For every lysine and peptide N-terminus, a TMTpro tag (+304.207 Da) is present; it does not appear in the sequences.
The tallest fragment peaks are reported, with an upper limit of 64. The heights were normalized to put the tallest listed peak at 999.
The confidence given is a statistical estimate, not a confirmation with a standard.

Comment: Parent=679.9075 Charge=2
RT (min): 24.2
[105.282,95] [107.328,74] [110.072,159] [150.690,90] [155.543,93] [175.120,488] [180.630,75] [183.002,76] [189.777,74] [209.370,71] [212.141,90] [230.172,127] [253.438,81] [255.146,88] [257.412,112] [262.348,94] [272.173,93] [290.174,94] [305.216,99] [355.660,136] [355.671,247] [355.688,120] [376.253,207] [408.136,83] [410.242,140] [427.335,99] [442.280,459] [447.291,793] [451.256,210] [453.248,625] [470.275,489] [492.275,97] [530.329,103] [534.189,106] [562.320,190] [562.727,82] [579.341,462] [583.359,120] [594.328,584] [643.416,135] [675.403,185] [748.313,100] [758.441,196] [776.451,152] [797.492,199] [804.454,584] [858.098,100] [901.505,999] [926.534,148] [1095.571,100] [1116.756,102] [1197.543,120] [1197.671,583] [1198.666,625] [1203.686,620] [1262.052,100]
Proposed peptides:
1. QEITLPPTR - very likely, 95%
Mods: only the fixed ones
Share of listed intensity explained: 23%
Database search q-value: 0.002
Protein: Cell surface glycoprotein MUC18 (Mcam, Q8R2Y2)
Measured neutral mass: 1357.800 Da
Residues the ladder does not order: P6-T8
Assigned peaks: 175.120: y1 | 470.275: y4 | 583.359: y5 | 797.492: y7 | 926.534: y8 | 562.320: b2 | 675.403: b3 | 776.451: b4 | 453.248: y4-NH3 | 758.441: b4-H2O | 305.216: tag ion

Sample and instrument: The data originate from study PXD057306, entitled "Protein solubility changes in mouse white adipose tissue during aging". The sample analysed here came from Mus musculus. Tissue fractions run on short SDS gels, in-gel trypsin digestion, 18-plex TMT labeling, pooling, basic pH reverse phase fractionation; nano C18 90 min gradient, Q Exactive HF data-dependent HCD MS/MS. Recorded for this sample: run type: fraction series; material: white adipose tissue; fraction: basic pH reverse phase fraction 26. Proteins were digested with trypsin. Spectra from Q Exactive HF, fragmentation method HCD.